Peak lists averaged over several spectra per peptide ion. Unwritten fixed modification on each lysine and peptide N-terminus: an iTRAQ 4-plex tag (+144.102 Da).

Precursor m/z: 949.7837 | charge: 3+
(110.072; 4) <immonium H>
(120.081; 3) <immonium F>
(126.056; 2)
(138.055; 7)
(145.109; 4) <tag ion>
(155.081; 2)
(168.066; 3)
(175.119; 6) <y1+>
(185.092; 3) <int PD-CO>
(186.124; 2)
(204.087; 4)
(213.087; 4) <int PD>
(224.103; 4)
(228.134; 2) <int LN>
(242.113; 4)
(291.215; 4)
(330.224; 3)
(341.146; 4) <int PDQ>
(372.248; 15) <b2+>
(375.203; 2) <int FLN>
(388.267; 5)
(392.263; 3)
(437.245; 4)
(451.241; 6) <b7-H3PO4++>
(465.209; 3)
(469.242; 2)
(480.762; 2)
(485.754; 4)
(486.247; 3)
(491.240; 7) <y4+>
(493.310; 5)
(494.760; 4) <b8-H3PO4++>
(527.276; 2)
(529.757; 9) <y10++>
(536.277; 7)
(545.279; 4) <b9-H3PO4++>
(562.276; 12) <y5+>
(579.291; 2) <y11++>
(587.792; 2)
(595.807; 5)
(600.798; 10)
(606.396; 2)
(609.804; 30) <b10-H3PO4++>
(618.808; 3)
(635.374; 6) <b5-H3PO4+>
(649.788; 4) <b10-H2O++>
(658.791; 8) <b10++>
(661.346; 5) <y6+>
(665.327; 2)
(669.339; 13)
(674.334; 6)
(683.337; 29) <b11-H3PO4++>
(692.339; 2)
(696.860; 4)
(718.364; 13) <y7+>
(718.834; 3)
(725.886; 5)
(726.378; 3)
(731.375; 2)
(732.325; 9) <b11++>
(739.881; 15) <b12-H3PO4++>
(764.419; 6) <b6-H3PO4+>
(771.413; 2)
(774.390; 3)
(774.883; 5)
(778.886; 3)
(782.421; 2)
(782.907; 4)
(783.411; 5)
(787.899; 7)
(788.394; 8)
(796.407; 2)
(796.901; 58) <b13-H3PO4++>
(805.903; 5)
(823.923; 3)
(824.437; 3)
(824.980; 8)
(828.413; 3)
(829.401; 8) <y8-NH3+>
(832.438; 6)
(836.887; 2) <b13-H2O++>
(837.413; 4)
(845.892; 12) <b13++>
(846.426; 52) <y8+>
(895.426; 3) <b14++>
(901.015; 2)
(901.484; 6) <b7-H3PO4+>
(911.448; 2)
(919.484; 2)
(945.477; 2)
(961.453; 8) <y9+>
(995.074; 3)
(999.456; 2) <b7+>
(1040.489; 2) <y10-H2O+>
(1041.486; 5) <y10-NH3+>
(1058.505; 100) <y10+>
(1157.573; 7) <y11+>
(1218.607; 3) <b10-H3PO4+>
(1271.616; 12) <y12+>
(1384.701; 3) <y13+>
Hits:
#1 ARPPS[+79.9663]EHSTEFLNVPDQGVAGMQR - 90%
#2 ARPPSEHS[+79.9663]TEFLNVPDQGVAGMQR - 5%
Mods: phosphorylation on S5; Theoretical neutral mass: 2846.3293 Da; Share of listed intensity explained: 69%; Backbone bonds with an ion: 14 of 23; Residues the ladder does not order: A1-R2, P3-H7, S8-E10, G21-Q23

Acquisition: Taxon: Mus musculus. Fragment ions were generated by HCD.